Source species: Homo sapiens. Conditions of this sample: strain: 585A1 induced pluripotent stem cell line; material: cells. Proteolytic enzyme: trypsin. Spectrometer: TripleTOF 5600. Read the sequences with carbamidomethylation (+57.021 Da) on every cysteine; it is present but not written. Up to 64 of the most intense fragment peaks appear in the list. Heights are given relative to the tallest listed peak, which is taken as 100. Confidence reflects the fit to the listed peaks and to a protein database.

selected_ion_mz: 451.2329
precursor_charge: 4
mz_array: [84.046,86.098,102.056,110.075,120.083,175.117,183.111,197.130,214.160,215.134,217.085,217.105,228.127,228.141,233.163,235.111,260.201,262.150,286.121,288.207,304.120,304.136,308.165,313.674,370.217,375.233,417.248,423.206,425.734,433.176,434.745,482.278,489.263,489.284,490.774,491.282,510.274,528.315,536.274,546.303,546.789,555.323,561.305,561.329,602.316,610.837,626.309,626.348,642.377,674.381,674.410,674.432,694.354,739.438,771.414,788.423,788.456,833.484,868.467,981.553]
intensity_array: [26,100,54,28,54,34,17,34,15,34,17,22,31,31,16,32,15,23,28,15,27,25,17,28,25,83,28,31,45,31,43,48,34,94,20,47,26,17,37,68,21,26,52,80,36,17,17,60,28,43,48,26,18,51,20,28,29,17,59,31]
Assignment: FSSELEQIELHNSIR
Confidence: secure
Alternative assignments: -
PTMs: none
Elemental formula: C78H124N22O27
Calculated monoisotopic mass: 1800.9006 Da
Error: +1.0 ppm
Backbone bonds with an ion: 10 of 14
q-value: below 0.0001
Observed mass: 1800.902 Da
Order not shown by the fragments: F1-S2, S3-E6
Assignments:
imm L/I: 86.098
y4: 489.284
y3: 375.233
y9-H2O(2+): 546.303
y5: 626.348
y7: 868.467
imm E: 102.056
imm F: 120.083
y6: 739.438
y8-H2O(2+): 482.278
y8(2+): 491.282
y7-H2O(2+): 425.734
y7(2+): 434.745
y1: 175.117
b2: 235.111
y8: 981.553
b4-H2O: 433.176
imm H: 110.075
y5(2+): 313.674
y9(2+): 555.323
imm E-H2O: 84.046
y6(2+): 370.217
b3-H2O: 304.136
y9-NH3(2+): 546.789
internal-SE: 217.085
y10-H2O(2+): 610.837
y2: 288.207